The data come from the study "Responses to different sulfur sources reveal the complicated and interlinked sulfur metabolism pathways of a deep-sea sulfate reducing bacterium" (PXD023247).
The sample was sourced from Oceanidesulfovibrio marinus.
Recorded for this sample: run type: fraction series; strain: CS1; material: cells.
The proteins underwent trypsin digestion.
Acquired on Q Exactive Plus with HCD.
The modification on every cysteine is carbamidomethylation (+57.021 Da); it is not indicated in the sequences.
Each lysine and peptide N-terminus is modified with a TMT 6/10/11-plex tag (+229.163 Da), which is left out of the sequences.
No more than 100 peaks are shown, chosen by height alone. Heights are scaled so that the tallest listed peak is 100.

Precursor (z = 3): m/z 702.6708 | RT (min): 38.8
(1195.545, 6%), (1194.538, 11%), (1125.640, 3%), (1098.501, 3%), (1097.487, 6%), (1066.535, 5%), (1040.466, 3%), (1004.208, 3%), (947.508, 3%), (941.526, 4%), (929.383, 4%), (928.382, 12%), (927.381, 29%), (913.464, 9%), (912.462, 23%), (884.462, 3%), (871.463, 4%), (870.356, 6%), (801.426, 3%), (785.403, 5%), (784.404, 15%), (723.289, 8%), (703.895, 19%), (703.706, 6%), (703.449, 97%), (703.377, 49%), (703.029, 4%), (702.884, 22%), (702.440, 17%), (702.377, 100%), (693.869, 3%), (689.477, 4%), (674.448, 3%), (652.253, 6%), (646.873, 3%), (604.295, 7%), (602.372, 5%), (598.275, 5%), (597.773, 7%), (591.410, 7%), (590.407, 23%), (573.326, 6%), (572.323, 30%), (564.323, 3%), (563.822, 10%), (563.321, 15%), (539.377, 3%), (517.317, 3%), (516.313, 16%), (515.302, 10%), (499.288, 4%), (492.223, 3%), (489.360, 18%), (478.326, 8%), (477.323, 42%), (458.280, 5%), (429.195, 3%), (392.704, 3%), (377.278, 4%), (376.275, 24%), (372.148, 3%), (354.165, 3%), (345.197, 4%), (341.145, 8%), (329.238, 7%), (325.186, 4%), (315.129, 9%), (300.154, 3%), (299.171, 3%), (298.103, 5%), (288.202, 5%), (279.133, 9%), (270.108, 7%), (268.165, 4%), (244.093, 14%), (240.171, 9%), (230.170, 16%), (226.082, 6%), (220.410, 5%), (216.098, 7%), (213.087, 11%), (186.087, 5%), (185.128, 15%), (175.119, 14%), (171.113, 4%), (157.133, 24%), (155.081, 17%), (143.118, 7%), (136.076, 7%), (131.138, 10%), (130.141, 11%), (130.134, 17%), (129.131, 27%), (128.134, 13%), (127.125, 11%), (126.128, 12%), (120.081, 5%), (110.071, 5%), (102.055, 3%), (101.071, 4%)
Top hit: DLGGPDQPGIGFACGMER - 99%
Mods: only the fixed ones
Formula: C86[13C]4H141N24[15N]O29S2
Calculated monoisotopic mass: 2104.9873 Da
Precursor mass error: +1.6 ppm
Share of listed intensity explained: 35%
Cleavages seen: 14 of 17
Organism: Oceanidesulfovibrio marinus
Precursor neutral mass: 2104.991 Da
Stretches of unproven order: P5-D6, G15-E17
Annotation:
175.119,y1
492.223,y4
652.253,y5
723.289,y6
870.356,y7
927.381,y8
1040.466,y9
1097.487,y10
1194.538,y11
597.773,y11++
345.197,b1
458.280,b2
515.302,b3
572.323,b4
784.404,b6
912.462,b7
1066.535,b9
884.462,a7
268.165,internal PGI
270.108,internal GPD
325.186,internal LGGP
341.145,internal PDQ
101.071,imm. Q
102.055,imm. E
120.081,imm. F
230.170,intact tag
126.128,reporter
127.125,reporter
128.134,reporter
129.131,reporter
130.134,reporter
130.141,reporter
131.138,reporter
573.326,b4 isotope
598.275,y11++ isotope
785.403,b6 isotope
913.464,b7 isotope
928.382,y8 isotope
929.383,y8 2nd isotope
1195.545,y11 isotope